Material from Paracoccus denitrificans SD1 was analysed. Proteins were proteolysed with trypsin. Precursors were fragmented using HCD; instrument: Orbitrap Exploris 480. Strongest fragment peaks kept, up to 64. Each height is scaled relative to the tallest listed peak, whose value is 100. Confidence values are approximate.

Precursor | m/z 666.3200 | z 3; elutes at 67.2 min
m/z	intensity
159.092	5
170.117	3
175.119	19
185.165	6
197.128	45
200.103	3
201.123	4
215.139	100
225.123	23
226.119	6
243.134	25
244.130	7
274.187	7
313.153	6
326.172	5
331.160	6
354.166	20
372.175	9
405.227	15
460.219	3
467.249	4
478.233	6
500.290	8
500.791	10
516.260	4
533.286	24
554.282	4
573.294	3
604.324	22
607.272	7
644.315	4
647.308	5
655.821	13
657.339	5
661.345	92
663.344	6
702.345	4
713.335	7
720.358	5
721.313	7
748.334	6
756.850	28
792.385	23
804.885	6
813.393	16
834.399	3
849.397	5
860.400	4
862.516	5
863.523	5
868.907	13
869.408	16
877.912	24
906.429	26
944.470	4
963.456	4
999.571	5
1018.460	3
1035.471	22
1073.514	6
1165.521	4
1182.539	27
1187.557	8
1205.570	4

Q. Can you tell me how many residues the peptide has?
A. 17 residues in total.

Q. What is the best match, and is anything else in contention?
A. EIELSDKFENMGAQMVR
ID confidence: 0.99

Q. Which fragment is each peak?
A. y1 175.119, internal-AQ 200.103, internal-LS 201.123, a2 215.139, b2-H2O 225.123, b2 243.134, internal-DK 244.130, y2 274.187, internal-SDK-H2O 313.153, internal-SDK 331.160, b3-H2O 354.166, b3 372.175, y3 405.227, b4-H2O 467.249, internal-SDKF 478.233, y4-NH3 516.260, y4 533.286, b5-H2O 554.282, y5 604.324, y6-NH3 644.315, y11-NH3^2+ 647.308, y11^2+ 655.821, y6 661.345, y12^2+ 713.335, y13-NH3^2+ 748.334, y13^2+ 756.850, y7 792.385, y14-NH3^2+ 804.885, y14^2+ 813.393, y15-H2O^2+ 868.907, y15-NH3^2+ 869.408, y15^2+ 877.912, y8 906.429, b8-H2O 944.470, y9 1035.471, b9-H2O 1073.514, y10-NH3 1165.521, y10 1182.539, b10-H2O 1187.557, b10 1205.570

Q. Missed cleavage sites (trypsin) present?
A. n = 1; after K7.

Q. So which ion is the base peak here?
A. That peak, m/z 215.139, is a2: the first 2 residues (EI), charge 1+, minus CO.

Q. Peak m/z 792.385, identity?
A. The peak at m/z 792.385 comes from y7, that is, the last 7 residues (MGAQMVR), charge 1+.

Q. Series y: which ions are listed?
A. y1, y2, y3, y4, y5, y6, y7, y8, y9, y10, y11, y12, y13, y14 and y15.